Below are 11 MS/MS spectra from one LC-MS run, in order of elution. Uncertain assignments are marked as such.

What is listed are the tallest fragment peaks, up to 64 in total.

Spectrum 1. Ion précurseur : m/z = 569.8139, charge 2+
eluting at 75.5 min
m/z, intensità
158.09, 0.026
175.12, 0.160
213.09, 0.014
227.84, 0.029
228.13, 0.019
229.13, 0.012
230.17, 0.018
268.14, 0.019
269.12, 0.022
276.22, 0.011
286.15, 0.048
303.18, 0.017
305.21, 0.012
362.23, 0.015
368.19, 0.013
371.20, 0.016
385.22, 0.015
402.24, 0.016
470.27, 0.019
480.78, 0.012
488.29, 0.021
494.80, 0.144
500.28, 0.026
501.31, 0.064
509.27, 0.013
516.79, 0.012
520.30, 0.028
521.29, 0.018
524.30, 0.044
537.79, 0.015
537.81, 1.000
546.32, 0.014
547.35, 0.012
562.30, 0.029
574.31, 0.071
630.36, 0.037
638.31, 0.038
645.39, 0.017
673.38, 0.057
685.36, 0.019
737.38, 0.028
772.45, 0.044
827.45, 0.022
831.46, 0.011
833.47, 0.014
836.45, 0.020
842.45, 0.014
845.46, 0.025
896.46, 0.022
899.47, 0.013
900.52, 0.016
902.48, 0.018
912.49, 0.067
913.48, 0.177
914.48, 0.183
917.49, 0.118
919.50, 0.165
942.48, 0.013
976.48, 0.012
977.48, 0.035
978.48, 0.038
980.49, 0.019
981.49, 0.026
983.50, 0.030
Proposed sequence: (tmtpro)-GM(ox)EVVQR
Match probability: 0.90
PTMs: a TMTpro tag on the N-terminus and oxidation on M2
Intensity explained: 51%
Observed mass: 1137.613 Da
Assignments: 158.09 [y1-NH3]; 175.12 [y1]; 286.15 [y2-NH3]; 303.18 [y2]; 305.21 [cleaved tag]; 362.23 [b1]; 385.22 [y3-NH3]; 402.24 [y3]; 501.31 [y4]; 509.27 [b2]; 537.81 [precursor-CH4SO²⁺]; 574.31 [b3-CH4SO]; 630.36 [y5]; 638.31 [b3]; 673.38 [b4-CH4SO]; 737.38 [b4]; 772.45 [b5-CH4SO]; 836.45 [b5]

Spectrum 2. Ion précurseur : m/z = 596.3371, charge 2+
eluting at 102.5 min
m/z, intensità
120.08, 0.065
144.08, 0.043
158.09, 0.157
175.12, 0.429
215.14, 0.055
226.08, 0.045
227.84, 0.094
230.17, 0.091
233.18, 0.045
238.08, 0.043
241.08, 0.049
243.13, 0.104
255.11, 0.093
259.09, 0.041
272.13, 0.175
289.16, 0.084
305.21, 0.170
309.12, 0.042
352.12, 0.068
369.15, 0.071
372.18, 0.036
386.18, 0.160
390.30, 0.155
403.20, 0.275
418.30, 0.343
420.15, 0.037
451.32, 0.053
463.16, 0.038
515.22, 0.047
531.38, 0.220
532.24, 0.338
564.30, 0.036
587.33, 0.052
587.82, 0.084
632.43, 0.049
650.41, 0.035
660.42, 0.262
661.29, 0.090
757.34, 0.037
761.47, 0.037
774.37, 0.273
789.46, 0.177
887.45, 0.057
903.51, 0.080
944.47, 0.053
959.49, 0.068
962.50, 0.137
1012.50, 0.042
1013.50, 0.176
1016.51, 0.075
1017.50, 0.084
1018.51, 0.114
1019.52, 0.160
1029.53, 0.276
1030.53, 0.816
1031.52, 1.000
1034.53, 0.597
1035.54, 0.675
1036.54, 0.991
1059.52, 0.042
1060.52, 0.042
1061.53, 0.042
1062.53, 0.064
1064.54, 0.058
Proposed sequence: (tmtpro)-ILEENNR
Match probability: 0.99
PTMs: a TMTpro tag on the N-terminus
Intensity explained: 36%
Observed mass: 1190.660 Da
Assignments: 158.09 [y1-NH3]; 175.12 [y1]; 272.13 [y2-NH3]; 289.16 [y2]; 305.21 [cleaved tag]; 372.18 [internal-LEE]; 386.18 [y3-NH3]; 390.30 [a1]; 403.20 [y3]; 418.30 [b1]; 515.22 [y4-NH3]; 531.38 [b2]; 532.24 [y4]; 587.33 [precursor-H2O²⁺]; 587.82 [precursor-NH3²⁺]; 632.43 [a3]; 660.42 [b3]; 661.29 [y5]; 757.34 [y6-NH3]; 761.47 [a4]; 774.37 [y6]; 789.46 [b4]; 903.51 [b5]

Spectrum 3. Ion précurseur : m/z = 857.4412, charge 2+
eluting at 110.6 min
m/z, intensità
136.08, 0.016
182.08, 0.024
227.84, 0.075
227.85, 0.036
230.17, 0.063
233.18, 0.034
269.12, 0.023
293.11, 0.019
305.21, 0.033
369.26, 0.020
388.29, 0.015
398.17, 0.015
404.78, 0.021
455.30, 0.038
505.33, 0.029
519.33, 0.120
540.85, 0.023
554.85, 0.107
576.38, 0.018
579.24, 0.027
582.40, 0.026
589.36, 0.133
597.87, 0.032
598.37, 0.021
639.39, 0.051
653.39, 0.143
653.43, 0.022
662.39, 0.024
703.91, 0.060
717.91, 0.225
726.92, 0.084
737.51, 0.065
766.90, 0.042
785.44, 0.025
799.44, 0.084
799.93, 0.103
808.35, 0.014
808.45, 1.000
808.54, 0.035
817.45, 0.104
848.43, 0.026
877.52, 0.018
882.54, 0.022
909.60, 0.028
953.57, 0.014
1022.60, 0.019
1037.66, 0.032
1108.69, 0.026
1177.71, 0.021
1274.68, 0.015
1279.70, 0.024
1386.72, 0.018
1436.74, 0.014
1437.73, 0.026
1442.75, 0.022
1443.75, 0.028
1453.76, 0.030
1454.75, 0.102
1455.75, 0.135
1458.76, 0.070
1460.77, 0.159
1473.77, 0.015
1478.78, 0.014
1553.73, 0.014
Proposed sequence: (tmtpro)-K(tmtpro)ATQAS(ph)QEY
Match probability: 0.99
PTMs: a TMTpro tag on the N-terminus, a TMTpro tag on K1 and phosphorylation on S6
Intensity explained: 55%
Observed mass: 1712.868 Da
Assignments: 136.08 [immonium Y]; 182.08 [y1]; 293.11 [y2-H2O]; 305.21 [cleaved tag]; 519.33 [b4²⁺]; 554.85 [b5²⁺]; 579.24 [y5-H3PO4]; 589.36 [b6-H3PO4²⁺]; 653.39 [b7-H3PO4²⁺]; 717.91 [b8-H3PO4²⁺]; 737.51 [b1]; 766.90 [b8²⁺]; 808.35 [y7-H3PO4]; 808.45 [precursor-H3PO4²⁺]; 808.54 [b2]; 848.43 [precursor-H2O²⁺]; 909.60 [b3]; 1037.66 [b4]; 1108.69 [b5]; 1177.71 [b6-H3PO4]; 1386.72 [b7-NH3]

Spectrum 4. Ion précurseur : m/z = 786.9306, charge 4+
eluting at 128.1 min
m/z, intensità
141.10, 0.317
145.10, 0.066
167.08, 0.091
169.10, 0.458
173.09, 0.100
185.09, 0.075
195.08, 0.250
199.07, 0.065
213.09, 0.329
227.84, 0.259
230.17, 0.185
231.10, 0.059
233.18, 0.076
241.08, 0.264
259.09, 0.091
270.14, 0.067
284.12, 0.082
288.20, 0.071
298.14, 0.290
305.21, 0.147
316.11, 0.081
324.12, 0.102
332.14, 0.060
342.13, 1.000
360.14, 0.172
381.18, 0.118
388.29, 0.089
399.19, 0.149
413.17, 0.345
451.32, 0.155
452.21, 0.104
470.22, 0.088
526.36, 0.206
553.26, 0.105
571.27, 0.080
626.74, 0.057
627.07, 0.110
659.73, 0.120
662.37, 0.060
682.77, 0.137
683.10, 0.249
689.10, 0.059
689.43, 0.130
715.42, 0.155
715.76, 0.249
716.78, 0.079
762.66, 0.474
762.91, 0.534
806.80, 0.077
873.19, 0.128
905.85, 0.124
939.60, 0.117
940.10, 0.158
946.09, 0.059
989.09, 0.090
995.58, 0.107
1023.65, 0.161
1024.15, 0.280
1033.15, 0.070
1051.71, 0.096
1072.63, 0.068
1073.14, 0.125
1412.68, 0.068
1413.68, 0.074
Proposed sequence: (ac)-SETAPAETATPAPVEK(tmtpro)S(ph)PAK(tmtpro)K(tmtpro)
Match probability: 0.90
PTMs: acetylation on the N-terminus, a TMTpro tag on K16, phosphorylation on S17, a TMTpro tag on K20 and a TMTpro tag on K21
Intensity explained: 44%
Observed mass: 3143.693 Da
Assignments: 231.10 [a2]; 241.08 [b2-H2O]; 259.09 [b2]; 270.14 [internal-TAP]; 298.14 [internal-PAE]; 305.21 [cleaved tag]; 332.14 [a3]; 342.13 [b3-H2O]; 360.14 [b3]; 399.19 [internal-ETAP]; 413.17 [b4-H2O]; 451.32 [y1]; 470.22 [internal-PAETA]; 526.36 [y4²⁺]; 571.27 [internal-PAETAT]; 715.42 [y11³⁺]; 715.76 [y11³⁺ iso1]; 939.60 [y9-H3PO4²⁺]; 940.10 [y9-H3PO4²⁺ iso1]; 1023.65 [y11-H3PO4²⁺]; 1024.15 [y11-H3PO4²⁺ iso1]; 1051.71 [y4]; 1072.63 [y11²⁺]; 1073.14 [y11²⁺ iso1]

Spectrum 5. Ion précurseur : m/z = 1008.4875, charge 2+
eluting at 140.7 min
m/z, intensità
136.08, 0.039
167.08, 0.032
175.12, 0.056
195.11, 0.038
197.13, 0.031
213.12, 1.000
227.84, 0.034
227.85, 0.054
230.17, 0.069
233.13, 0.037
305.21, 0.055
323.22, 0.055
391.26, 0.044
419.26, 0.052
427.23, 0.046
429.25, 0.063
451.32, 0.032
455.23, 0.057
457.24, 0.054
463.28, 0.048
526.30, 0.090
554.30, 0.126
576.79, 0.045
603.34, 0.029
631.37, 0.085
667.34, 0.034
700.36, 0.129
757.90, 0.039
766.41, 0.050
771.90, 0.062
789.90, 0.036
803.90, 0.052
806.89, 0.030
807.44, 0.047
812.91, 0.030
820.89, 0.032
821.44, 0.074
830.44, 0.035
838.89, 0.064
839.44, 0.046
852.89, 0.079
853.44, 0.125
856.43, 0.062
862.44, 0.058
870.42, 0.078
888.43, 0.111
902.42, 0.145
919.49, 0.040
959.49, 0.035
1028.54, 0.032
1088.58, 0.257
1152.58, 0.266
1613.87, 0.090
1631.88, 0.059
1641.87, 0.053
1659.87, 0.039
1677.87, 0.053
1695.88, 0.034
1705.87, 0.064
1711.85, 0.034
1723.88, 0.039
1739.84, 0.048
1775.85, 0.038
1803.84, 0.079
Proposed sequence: (tmtpro)-NM(ox)TPYRS(ph)PPPYVPP
Match probability: 0.90
PTMs: a TMTpro tag on the N-terminus, oxidation on M2 and phosphorylation on S7
Intensity explained: 52%
Observed mass: 2014.960 Da
Assignments: 136.08 [immonium Y]; 195.11 [y2-H2O]; 197.13 [internal-VP]; 213.12 [y2]; 305.21 [cleaved tag]; 391.26 [a1]; 419.26 [b1]; 455.23 [internal-PPPY]; 457.24 [y4-H2O]; 554.30 [internal-PPPYV]; 576.79 [b7-H3PO4²⁺]; 603.34 [b3-CH4SO]; 667.34 [b3]; 766.41 [y7]; 803.90 [b11-H3PO4²⁺]; 852.89 [b11²⁺]; 853.44 [b12-H3PO4²⁺]; 902.42 [b12²⁺]; 959.49 [precursor-H3PO4²⁺]; 1152.58 [b7-H3PO4]; 1705.87 [b12-H3PO4]; 1739.84 [b12-CH4SO]; 1775.85 [a12]; 1803.84 [b12]

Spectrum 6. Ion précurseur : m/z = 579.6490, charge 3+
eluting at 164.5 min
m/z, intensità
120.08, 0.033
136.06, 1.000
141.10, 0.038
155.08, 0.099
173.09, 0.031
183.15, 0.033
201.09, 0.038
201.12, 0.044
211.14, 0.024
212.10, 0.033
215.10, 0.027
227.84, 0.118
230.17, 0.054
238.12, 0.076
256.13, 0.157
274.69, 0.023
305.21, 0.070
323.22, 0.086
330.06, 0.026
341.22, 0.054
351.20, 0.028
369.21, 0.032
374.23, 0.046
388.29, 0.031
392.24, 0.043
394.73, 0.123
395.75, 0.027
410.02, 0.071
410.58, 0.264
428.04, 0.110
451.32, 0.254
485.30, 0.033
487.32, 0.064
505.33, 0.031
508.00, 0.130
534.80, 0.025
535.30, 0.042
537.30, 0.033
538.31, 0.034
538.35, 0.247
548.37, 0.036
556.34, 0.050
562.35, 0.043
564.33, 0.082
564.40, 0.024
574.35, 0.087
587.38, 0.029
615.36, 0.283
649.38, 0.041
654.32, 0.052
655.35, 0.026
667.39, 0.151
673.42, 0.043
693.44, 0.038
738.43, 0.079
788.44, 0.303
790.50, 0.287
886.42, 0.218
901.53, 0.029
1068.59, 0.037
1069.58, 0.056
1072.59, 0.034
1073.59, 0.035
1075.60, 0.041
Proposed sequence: (tmtpro)-SIS(ph)VDLAESK(tmtpro)
Match probability: 0.95
PTMs: a TMTpro tag on the N-terminus, phosphorylation on S3 and a TMTpro tag on K10
Intensity explained: 29%
Observed mass: 1735.925 Da
Assignments: 305.21 [cleaved tag]; 392.24 [b1]; 451.32 [y1]; 487.32 [b2-H2O]; 505.33 [b2]; 538.35 [y2]; 574.35 [b3-H3PO4]; 649.38 [y3-H2O]; 654.32 [b3-H2O]; 667.39 [y3]; 673.42 [b4-H3PO4]; 738.43 [y4]; 788.44 [b5-H3PO4]; 886.42 [b5]; 901.53 [b6-H3PO4]

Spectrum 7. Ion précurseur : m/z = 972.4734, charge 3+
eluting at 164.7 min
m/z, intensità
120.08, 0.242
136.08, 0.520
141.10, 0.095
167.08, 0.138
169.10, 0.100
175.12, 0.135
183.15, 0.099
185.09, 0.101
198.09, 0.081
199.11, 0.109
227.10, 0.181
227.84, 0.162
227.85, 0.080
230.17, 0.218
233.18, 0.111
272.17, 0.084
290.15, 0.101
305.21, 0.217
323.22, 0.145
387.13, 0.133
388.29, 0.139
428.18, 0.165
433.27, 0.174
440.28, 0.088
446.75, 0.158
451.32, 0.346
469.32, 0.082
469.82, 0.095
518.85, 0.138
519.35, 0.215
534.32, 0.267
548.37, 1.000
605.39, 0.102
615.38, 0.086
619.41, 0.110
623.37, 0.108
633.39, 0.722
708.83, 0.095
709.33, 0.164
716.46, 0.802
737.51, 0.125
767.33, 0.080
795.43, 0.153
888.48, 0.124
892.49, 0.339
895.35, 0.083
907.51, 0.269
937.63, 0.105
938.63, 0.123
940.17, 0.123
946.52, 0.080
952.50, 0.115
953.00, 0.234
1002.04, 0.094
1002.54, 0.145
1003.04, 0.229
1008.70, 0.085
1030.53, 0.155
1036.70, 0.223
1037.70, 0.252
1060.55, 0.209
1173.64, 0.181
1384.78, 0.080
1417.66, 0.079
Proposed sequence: (tmtpro)-QTVPSENIPLPEC(cam)SS(ph)PPSC(cam)K(tmtpro)
Match probability: 0.70
Alternative assignments: (tmtpro)-QTVPSENIPLPEC(cam)S(ph)SPPSC(cam)K(tmtpro), probability 0.20
Observed mass: 2914.398 Da
Assignments (top candidate): 305.21 [cleaved tag]; 387.13 [internal-PEC(cam)]; 428.18 [internal-PSEN]; 433.27 [b1]; 446.75 [y5²⁺]; 451.32 [y1]; 534.32 [b2]; 605.39 [a3]; 615.38 [b3-H2O]; 633.39 [b3]; 795.43 [y4]; 892.49 [y5]; 946.52 [b6]; 1060.55 [b7]; 1173.64 [b8]

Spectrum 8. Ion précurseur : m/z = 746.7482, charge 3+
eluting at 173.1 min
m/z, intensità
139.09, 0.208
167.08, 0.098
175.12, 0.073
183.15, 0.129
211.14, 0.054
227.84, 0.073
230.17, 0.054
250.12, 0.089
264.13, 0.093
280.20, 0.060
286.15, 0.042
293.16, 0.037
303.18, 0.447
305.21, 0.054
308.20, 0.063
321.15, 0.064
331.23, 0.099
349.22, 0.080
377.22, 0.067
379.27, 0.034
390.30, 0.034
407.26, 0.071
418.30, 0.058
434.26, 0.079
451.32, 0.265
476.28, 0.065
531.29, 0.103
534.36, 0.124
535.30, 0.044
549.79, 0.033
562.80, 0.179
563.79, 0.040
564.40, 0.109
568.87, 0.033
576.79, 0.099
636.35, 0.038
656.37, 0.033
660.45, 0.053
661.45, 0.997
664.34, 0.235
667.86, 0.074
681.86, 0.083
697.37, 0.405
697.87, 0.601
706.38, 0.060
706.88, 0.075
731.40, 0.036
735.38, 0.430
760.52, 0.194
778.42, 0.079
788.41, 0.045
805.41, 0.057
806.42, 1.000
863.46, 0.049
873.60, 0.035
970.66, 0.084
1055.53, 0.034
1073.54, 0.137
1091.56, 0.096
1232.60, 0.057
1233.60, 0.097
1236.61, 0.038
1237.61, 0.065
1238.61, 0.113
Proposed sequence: (tmtpro)-ETEAAPTS(ph)PPIVPLK(tmtpro)
Match probability: 0.95
PTMs: a TMTpro tag on the N-terminus, phosphorylation on S8 and a TMTpro tag on K15
Intensity explained: 51%
Observed mass: 2237.223 Da
Assignments: 183.15 [internal-PI-CO]; 211.14 [internal-PI]; 305.21 [cleaved tag]; 308.20 [internal-PPI]; 331.23 [y3²⁺]; 407.26 [internal-PPIV]; 434.26 [b1]; 451.32 [y1]; 534.36 [y7²⁺]; 535.30 [b2]; 564.40 [y2]; 568.87 [y8-H3PO4²⁺]; 636.35 [a3]; 661.45 [y3]; 664.34 [b3]; 735.38 [b4]; 760.52 [y4]; 778.42 [a5]; 788.41 [b5-H2O]; 806.42 [b5]; 873.60 [y5]; 970.66 [y6]; 1073.54 [b8-H3PO4]

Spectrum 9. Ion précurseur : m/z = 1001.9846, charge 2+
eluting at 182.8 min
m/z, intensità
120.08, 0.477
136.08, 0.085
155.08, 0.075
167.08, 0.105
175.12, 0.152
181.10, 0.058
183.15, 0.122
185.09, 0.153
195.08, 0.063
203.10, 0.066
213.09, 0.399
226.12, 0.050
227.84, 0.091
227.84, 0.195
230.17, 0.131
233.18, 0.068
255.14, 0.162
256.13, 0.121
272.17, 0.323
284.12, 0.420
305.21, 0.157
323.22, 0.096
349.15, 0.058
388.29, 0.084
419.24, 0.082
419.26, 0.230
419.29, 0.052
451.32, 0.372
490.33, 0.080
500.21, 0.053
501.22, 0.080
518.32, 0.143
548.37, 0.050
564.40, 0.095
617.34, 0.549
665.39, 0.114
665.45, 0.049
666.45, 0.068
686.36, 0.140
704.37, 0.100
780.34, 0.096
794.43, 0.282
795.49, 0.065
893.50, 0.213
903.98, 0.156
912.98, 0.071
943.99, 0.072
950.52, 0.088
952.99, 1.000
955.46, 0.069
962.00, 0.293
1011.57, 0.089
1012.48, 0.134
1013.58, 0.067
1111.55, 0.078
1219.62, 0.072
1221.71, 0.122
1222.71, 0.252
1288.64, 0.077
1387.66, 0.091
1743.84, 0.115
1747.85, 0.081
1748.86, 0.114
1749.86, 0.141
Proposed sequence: (tmtpro)-NVFEVGPGDS(ph)PTFPR
Match probability: 0.99
PTMs: a TMTpro tag on the N-terminus and phosphorylation on S10
Intensity explained: 49%
Observed mass: 2001.955 Da
Assignments: 120.08 [immonium F]; 155.08 [internal-GP]; 175.12 [y1]; 255.14 [y2-NH3]; 272.17 [y2]; 305.21 [cleaved tag]; 419.24 [y3]; 419.26 [b1]; 490.33 [a2]; 518.32 [b2]; 617.34 [y5]; 665.39 [b3]; 686.36 [y6-H3PO4]; 794.43 [b4]; 893.50 [b5]; 950.52 [b6]; 952.99 [precursor-H3PO4²⁺]; 955.46 [y9-H3PO4]; 1012.48 [y10-H3PO4]; 1111.55 [y11-H3PO4]; 1219.62 [b9]; 1288.64 [b10-H3PO4]; 1387.66 [y13-H3PO4]

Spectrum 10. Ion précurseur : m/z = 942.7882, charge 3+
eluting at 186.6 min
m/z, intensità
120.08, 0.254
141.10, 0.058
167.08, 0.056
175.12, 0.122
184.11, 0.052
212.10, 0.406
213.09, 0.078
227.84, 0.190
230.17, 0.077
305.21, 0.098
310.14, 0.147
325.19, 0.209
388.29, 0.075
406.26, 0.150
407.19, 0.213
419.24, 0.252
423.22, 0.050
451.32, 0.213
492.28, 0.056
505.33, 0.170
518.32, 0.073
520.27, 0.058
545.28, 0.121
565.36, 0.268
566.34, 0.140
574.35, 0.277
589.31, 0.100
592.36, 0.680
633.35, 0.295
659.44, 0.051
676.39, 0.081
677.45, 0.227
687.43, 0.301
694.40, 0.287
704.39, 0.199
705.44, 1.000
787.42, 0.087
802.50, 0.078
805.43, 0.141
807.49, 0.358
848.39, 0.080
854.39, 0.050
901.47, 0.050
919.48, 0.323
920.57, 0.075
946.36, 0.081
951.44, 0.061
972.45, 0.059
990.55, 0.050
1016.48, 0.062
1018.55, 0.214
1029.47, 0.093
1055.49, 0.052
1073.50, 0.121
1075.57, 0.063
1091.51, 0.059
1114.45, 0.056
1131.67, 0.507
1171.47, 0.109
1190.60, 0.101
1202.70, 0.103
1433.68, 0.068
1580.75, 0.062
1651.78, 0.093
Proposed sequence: (tmtpro)-TVSLPPPDLGTGTDGPAGSDTS(ph)PFR
Match probability: 0.75
Alternative assignments: (tmtpro)-TVSLPPPDLGTGTDGPAGSDT(ph)SPFR, probability 0.10
Observed mass: 2825.343 Da
Assignments (top candidate): 120.08 [immonium F]; 175.12 [y1]; 305.21 [cleaved tag]; 310.14 [internal-PPD]; 406.26 [b1]; 407.19 [internal-PPPD]; 419.24 [y3]; 423.22 [internal-PPDL]; 505.33 [b2]; 520.27 [internal-PPPDL]; 574.35 [b3-H2O]; 589.31 [y5-H3PO4]; 592.36 [b3]; 677.45 [a4]; 687.43 [b4-H2O]; 705.44 [b4]; 802.50 [b5]; 848.39 [y8-H3PO4]; 946.36 [y8]; 1016.48 [y10-H3PO4]; 1073.50 [y11-H3PO4]; 1114.45 [y10]; 1171.47 [y11]

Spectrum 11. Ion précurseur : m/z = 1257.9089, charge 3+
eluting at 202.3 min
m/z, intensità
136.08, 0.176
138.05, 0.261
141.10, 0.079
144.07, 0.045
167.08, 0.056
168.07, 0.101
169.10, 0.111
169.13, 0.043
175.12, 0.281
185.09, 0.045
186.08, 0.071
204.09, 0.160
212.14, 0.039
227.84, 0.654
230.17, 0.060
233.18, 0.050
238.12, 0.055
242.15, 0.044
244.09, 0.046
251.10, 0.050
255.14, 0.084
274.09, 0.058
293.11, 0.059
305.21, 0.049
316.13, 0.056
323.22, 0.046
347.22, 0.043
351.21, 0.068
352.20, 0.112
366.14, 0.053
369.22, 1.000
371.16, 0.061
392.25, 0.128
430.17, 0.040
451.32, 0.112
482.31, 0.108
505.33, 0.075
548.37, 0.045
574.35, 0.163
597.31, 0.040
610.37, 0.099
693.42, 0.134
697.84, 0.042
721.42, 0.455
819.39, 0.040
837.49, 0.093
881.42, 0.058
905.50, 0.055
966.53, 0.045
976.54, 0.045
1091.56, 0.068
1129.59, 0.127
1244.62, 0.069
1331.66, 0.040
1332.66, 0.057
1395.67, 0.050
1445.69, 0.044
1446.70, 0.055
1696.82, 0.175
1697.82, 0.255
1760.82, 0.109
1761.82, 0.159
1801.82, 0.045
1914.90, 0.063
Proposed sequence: (tmtpro)-SIS(ph)FPSADTSDYENIPAM(ox)NSDYENIQIPPR
Match probability: 0.95
PTMs: a TMTpro tag on the N-terminus, phosphorylation on S3 and oxidation on M18
Intensity explained: 67%
Observed mass: 3770.705 Da
Assignments: 136.08 [immonium Y]; 141.10 [internal-PA-CO]; 167.08 [internal-PS-H2O]; 169.10 [internal-PA]; 175.12 [y1]; 185.09 [internal-PS]; 242.15 [internal-IQ]; 244.09 [internal-EN]; 255.14 [y2-NH3]; 293.11 [internal-YE]; 305.21 [cleaved tag]; 316.13 [internal-PAM(ox)]; 351.21 [y3-H2O]; 352.20 [y3-NH3]; 369.22 [y3]; 371.16 [internal-PSAD]; 392.25 [b1]; 430.17 [internal-PAM(ox)N]; 482.31 [y4]; 505.33 [b2]; 574.35 [b3-H3PO4]; 610.37 [y5]; 721.42 [b4-H3PO4]; 819.39 [b4]; 837.49 [y7]; 905.50 [b6-H3PO4]; 966.53 [y8]; 976.54 [b7-H3PO4]; 1091.56 [b8-H3PO4]; 1129.59 [y9]; 1244.62 [y10]; 1331.66 [y11]; 1332.66 [y11 iso1]; 1445.69 [y12]; 1446.70 [y12 iso1]; 1696.82 [y15-CH4SO]; 1697.82 [y15-CH4SO iso1]; 1760.82 [y15]; 1761.82 [y15 iso1]

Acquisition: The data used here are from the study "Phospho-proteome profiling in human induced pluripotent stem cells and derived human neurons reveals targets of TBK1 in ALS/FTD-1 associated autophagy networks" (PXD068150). The sample derives from Homo sapiens. Recorded for this sample: method: TMTpro 18-plex, Orbitrap HCD MS2. Digestion of the proteins employed trypsin. Peptide fragmentation: HCD.